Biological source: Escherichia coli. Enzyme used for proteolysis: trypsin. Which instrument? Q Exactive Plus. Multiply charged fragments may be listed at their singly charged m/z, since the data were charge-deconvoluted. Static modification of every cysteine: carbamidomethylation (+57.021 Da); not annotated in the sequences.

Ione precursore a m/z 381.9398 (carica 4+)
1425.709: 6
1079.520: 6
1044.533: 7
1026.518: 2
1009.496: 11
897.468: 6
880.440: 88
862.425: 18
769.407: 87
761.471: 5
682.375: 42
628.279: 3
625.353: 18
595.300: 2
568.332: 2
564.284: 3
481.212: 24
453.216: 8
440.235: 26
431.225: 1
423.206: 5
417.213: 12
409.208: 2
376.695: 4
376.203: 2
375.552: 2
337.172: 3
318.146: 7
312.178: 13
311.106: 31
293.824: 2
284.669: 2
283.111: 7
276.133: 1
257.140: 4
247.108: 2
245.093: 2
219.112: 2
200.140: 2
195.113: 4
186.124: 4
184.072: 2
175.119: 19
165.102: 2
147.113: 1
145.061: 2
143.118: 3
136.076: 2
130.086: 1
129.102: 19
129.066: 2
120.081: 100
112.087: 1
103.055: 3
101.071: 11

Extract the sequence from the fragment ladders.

The neutral mass of the precursor (m/z 381.9398, 4+) is 1523.730 Da.

We read the y series from the C-terminus, starting from water plus a proton (19.018):
y1 175.119: +156.101 = R
y2 312.178: +137.059 = H
y3 440.235: +128.057 = Q
y4 568.332: +128.097 = K
y5 625.353: +57.021 = G
y6 682.375: +57.022 = G
y7 769.407: +87.032 = S
y8 897.468: +128.061 = Q
y9 1044.533: +147.065 = F
Remainder from the last y ion to MH+: 480.20 = a gap (residues unknown)

b ladder, read from the N-terminal end, beginning with a proton (1.007):
b2 311.106: +310.099 = possibly M(+15.99) + Y (order not shown)
b4 481.212: +170.106 = possibly A + V, or G + L/I (order not shown)
b5 628.279: +147.067 = F

Result: [310.099][170.106]FQSGGKQHR, incomplete where a mass is shown.

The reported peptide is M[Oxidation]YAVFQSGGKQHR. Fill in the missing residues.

310.099 Da is M[Oxidation]Y, whose residues add up to 310.099.
170.106 Da is AV, whose residues add up to 170.106.
Calculated mass 1523.730 Da; observed 1523.730 Da.

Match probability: 99%
Labelled peaks: 120.08 (imm. F), 880.44 (y8-NH3), 769.41 (y7), 682.38 (y6), 311.11 (b2), 440.24 (y3), 481.21 (b4), 175.12 (y1), 625.35 (y5), 312.18 (y2), 417.21 (b4-CH4SO), 101.07 (imm. Q), 453.22 (a4), 283.11 (a2), 1044.53 (y9), 318.15 (b3-CH4SO), 897.47 (y8), 423.21 (y3-NH3), 186.12 (internal GK), 376.70 (y7-NH3^2+), 257.14 (y7^3+), 564.28 (b5-CH4SO), 628.28 (b5), 284.67 (y4^2+), 145.06 (internal SG), 376.20 (y7-H2O^2+), 568.33 (y4), 136.08 (imm. Y), 1026.52 (y9-H2O), 247.11 (b2-CH4SO), 276.13 (internal FQ), 112.09 (imm. R-NH3)